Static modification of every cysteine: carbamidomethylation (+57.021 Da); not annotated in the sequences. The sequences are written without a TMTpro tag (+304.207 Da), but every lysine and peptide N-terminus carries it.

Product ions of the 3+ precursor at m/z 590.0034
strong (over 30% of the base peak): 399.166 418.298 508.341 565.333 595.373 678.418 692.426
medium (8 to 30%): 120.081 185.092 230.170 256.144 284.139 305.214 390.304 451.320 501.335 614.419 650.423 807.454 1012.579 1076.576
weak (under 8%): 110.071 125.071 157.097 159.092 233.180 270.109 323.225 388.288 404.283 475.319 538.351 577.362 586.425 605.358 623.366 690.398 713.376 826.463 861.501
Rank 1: IM[+15.9949]LPWDPSGK (confidence 0.99)
Mods: oxidation on M2
Molecular formula: C69[13C]14H132N14[15N]4O21S
Theoretical neutral mass: 1766.9886 Da
Mass error: -0.1 ppm
Matched intensity: 85%
Backbone bonds with an ion: 8 of 9
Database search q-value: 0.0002
Order not shown by the fragments: P4-W5
Annotation: 157.10 (int. PS-28) | 159.09 (immonium W) | 185.09 (int. PS) | 256.14 (int. PW-28) | 284.14 (int. PW) | 305.21 (intact tag) | 390.30 (a1) | 399.17 (int. PWD) | 418.30 (b1) | 451.32 (y1) | 501.34 (b2-64) | 508.34 (y2) | 565.33 (b2) | 577.36 (y3-18) | 595.37 (y3) | 614.42 (b3-64) | 650.42 (a3) | 678.42 (b3) | 692.43 (y4) | 807.45 (y5) | 1012.58 (b6-64) | 1076.58 (b6)

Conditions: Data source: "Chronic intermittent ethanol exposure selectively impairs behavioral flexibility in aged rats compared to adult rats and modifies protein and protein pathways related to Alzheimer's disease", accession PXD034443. The sample under study is from Rattus norvegicus. Experimental condition: material: hippocampus; time: young adult (8 weeks old at start); tmt mix: ethanol gavage and water gavage rats; fraction: 17. Protease: trypsin. Source instrument: Q Exactive HF.